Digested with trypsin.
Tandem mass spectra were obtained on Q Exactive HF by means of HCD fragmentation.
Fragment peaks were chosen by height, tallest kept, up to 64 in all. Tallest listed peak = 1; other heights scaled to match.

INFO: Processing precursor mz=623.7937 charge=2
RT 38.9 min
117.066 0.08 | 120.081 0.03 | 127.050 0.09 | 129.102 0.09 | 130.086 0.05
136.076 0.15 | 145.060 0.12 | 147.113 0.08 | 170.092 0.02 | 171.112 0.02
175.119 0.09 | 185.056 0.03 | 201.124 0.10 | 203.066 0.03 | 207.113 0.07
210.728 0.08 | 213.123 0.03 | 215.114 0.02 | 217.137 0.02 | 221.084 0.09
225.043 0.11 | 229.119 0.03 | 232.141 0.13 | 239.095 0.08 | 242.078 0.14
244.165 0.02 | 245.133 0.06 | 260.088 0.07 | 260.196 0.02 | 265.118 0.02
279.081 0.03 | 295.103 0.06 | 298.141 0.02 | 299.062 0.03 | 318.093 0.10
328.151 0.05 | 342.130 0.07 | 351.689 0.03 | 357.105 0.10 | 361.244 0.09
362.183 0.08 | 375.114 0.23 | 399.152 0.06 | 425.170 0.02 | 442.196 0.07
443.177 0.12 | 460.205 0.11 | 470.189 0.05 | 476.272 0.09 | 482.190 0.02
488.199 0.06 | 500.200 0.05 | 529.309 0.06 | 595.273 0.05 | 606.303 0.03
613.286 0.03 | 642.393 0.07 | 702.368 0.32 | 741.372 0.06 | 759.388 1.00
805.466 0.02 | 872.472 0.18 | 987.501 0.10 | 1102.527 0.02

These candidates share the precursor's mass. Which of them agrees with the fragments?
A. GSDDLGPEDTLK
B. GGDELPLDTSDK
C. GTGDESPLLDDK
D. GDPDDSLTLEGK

A
Match counts for b and y ions: 14 for A, 2 for B, 2 for C and 2 for D.

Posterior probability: 99%
Assignments: 759.388 is y7, 702.368 is y6, 375.114 is b4, 872.472 is y8, 242.078 is b3-H2O, 145.060 is b2, 443.177 is internal-PEDT, 460.205 is a5, 357.105 is b4-H2O, 987.501 is y9, 318.093 is internal-SDD, 201.124 is internal-DL-CO, 129.102 is y1-H2O, 127.050 is b2-H2O, 361.244 is y3, 476.272 is y4, 117.066 is a2, 147.113 is y1, 342.130 is internal-PED, 260.088 is b3, 488.199 is b5, 399.152 is internal-GPED, 741.372 is y7-H2O, 130.086 is y1-NH3, 470.189 is b5-H2O, 203.066 is internal-SD, 185.056 is internal-SD-H2O, 351.689 is y6++, 229.119 is internal-DL, 1102.527 is y10, 171.112 is internal-LG, 260.196 is y2